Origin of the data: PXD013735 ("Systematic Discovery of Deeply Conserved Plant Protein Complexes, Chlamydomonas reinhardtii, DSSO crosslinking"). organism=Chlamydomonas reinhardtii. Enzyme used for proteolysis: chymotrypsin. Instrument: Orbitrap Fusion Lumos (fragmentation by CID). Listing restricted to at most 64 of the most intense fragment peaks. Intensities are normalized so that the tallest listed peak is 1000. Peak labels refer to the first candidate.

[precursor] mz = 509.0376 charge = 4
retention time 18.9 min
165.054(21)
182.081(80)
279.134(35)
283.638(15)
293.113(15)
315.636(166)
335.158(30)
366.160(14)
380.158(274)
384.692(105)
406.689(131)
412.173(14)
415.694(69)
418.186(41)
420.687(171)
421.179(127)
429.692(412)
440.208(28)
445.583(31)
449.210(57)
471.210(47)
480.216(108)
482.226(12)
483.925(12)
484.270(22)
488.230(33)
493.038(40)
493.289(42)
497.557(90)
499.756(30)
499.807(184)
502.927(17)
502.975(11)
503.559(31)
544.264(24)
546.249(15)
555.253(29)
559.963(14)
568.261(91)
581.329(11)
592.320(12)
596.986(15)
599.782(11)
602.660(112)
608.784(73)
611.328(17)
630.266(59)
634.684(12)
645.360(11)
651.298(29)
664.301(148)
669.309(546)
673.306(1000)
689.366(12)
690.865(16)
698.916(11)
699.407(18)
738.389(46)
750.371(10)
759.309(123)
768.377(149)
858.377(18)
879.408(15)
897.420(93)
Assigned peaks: 445.583 y12+++ | 483.925 y13+++ | 484.270 y17++++ | 493.038 parent-CH4SO++++ | 493.289 parent-CH4SO++++ iso1 | 559.963 y15+++ | 602.660 y16+++ | 634.684 b17+++ | 645.360 y17+++ | 699.407 b6
Best match: VKKVEDAAKAKTEEVM(+15.99)KL [0.90]
Mods: oxidation on M16 | Monoisotopic mass: 2032.1238 Da | Precursor error: -1.2 ppm | Explained intensity: 6% | Source protein: Ribosome-recycling factor, chloroplastic (CHLRE_03g156050v5, A0A2K3DW10) | Protein's organism: Chlamydomonas reinhardtii | Measured neutral mass: 2032.121 Da | Stretches of unproven order: V4-E5, A7-K17